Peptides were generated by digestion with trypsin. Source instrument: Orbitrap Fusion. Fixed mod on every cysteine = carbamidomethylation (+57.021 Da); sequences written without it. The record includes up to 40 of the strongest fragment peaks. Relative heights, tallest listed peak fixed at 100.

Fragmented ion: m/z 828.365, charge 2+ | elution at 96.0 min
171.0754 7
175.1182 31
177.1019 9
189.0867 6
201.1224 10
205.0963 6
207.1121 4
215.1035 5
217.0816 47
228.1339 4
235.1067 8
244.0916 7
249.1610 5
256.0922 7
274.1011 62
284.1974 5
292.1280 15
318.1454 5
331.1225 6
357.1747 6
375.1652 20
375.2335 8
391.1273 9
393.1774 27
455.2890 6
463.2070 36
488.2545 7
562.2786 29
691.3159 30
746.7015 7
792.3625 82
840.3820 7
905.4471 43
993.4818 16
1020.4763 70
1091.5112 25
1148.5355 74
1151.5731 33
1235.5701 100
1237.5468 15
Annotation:
175.1182,y1
177.1019,internal GF-CO
189.0867,a2
205.0963,internal GF
207.1121,internal FS-CO
217.0816,b2
235.1067,internal FS
244.0916,internal GAD
256.0922,b3-H2O
274.1011,b3
292.1280,internal GFS
331.1225,internal SGAD
357.1747,internal GADI
463.2070,y3
562.2786,y4
691.3159,y5
792.3625,y6
905.4471,y7
1020.4763,y8
1091.5112,y9
1148.5355,y10
1235.5701,y11
Suggested sequence: TDGFSGADITEVCQR
Estimated confidence: highly likely, 90%
Modifications: only the fixed ones; Molecular formula: C67H106N20O27S; Monoisotopic mass: 1654.7257 Da; Bonds covered: 12 of 14; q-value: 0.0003; Neutral mass: 1654.715 Da; Stretches of unproven order: T1-D2, C13-Q14